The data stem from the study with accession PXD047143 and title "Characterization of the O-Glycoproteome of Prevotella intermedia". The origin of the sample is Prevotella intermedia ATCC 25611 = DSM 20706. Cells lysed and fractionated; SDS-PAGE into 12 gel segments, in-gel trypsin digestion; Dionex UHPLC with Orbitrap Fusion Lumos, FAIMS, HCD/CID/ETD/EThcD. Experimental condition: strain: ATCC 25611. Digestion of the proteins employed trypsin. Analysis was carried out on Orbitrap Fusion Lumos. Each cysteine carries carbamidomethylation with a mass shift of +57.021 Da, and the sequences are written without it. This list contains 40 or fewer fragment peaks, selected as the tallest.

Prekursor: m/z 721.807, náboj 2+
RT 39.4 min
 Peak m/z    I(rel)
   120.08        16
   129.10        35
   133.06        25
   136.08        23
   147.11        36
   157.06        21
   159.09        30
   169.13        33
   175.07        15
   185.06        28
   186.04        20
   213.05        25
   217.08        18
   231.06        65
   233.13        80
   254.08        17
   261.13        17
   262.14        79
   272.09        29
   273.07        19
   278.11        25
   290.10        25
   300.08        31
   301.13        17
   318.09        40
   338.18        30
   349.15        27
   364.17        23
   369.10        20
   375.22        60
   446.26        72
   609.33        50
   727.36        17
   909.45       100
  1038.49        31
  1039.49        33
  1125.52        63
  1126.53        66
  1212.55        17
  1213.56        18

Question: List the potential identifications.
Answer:
#1 DN[Deamidated]SSEWNYALDK | high, 95%

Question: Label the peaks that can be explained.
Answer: y(7) at 909.45 | y(2) at 262.14 | y(4) at 446.26 | y(9) M+1 at 1126.53 | b(2) at 231.06 | y(9) at 1125.52 | y(3) at 375.22 | y(5) at 609.33 | b(3) at 318.09 | y(1) at 147.11 | y(1)-H2O at 129.10 | y(8) M+1 at 1039.49 | y(8) at 1038.49 | b(3)-H2O at 300.08 | imm W at 159.09 | NYA internal at 349.15 | b(2)-H2O at 213.05 | a(3) at 290.10 | NY internal at 278.11 | imm Y at 136.08 | SS-H2O internal at 157.06 | y(10) M+1 at 1213.56 | SE internal at 217.08 | WN internal at 301.13 | y(10) at 1212.55 | SS internal at 175.07

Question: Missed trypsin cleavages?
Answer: No site was missed.

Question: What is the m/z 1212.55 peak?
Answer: That peak, m/z 1212.55, is y(10): the last 10 residues (SSEWNYALDK), charge 1+.

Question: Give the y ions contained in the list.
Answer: y1, y2, y3, y4, y5, y7, y8, y9 and y10.

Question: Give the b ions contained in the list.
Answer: b2 and b3.